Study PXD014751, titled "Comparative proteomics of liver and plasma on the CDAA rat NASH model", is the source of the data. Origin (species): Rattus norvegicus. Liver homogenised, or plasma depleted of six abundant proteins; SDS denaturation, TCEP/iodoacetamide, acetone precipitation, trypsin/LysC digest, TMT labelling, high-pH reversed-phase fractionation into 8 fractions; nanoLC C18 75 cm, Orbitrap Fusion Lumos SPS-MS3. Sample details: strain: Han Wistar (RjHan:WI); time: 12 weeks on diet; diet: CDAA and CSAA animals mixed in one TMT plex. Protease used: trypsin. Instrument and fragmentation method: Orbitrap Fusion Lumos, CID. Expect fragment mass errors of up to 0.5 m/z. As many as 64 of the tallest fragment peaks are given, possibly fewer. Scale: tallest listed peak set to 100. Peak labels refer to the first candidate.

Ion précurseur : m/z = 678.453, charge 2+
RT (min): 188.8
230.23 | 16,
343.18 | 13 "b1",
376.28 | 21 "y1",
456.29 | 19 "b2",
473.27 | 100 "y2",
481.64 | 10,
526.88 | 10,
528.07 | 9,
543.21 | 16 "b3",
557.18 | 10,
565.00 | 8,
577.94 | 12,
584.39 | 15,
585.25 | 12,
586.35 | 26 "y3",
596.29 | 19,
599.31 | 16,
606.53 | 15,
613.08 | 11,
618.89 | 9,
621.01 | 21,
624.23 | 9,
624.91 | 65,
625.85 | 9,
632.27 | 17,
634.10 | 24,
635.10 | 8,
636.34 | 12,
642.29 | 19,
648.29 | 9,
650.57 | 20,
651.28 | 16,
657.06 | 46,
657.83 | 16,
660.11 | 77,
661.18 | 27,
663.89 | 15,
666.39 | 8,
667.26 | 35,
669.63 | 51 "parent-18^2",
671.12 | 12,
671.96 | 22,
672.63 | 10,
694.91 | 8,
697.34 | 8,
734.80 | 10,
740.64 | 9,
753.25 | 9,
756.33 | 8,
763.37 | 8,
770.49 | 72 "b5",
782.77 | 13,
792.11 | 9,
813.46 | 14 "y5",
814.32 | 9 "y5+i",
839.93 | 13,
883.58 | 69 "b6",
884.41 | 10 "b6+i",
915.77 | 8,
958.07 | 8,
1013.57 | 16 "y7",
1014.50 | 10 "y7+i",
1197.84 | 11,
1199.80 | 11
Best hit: [+229.1629]-ILSNLIPK[+229.1629]
Estimated probability: 99%
Could also be: nothing close
Mods: a TMT 6/10/11-plex tag on the N-terminus and a TMT 6/10/11-plex tag on K8; Explained intensity: 36%; Backbone bonds with an ion: 6 of 7; Cleavage: one end was not made by the enzyme